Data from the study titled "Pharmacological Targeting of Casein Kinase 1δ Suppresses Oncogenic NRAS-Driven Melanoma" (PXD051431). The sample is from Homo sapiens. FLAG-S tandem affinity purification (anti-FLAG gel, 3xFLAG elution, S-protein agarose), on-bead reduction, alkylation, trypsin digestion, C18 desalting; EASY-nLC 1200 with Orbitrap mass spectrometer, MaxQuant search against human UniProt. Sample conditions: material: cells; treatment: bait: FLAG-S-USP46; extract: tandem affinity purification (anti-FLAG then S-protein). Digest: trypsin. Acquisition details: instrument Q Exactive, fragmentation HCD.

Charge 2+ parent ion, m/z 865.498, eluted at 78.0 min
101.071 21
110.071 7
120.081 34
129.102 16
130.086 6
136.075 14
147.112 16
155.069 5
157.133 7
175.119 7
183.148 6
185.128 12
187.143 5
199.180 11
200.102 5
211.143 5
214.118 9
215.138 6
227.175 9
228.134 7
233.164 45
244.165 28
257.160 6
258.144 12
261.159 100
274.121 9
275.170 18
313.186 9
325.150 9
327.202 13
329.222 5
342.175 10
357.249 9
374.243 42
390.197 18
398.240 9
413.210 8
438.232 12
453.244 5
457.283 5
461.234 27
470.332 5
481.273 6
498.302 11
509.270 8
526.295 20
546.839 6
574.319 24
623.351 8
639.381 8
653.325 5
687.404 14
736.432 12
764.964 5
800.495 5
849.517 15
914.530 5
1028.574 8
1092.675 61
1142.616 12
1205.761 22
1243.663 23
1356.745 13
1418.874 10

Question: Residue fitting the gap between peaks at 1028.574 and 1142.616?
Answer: Subtraction gives 114.042, which matches the residue mass of asparagine (N) (114.043).

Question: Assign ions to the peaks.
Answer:
  147.11 y1 +K
  275.17 y2 +Q
  390.20 y3 +D
  461.23 y4 +A
  574.32 y5 +L
  687.40 y6 +L
  914.53 y8 +NL
  1028.57 y9 +N
  1142.62 y10 +N
  1243.66 y11 +T
  1356.75 y12 +L
  261.16 b2 +IF
  374.24 b3 +L
  129.10 y1-H2O
  130.09 y1-NH3
  257.16 y2-H2O
  258.14 y2-NH3
  233.16 a2
  157.13 int(LA-CO)
  185.13 int(LA)
  187.14 int(LT-CO)
  199.18 int(LL-CO)
  215.14 int(LT)
  227.18 int(LL)
  228.13 int(NL)
  342.18 int(NNL)
  101.07 immonium Q
  120.08 immonium F

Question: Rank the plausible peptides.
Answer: IFLLTNNNLLLADQK
Probability: 99%
Lower-ranked matches: -

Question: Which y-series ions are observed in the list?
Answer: y1, y2, y3, y4, y5, y6, y8, y9, y10, y11 and y12.

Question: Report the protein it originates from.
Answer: Unconventional myosin-Ib (MYO1B, O43795), residues 1007 to 1021.

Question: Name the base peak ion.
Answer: m/z 261.159 is identified as b2, representing the first 2 residues (IF), charge 1+.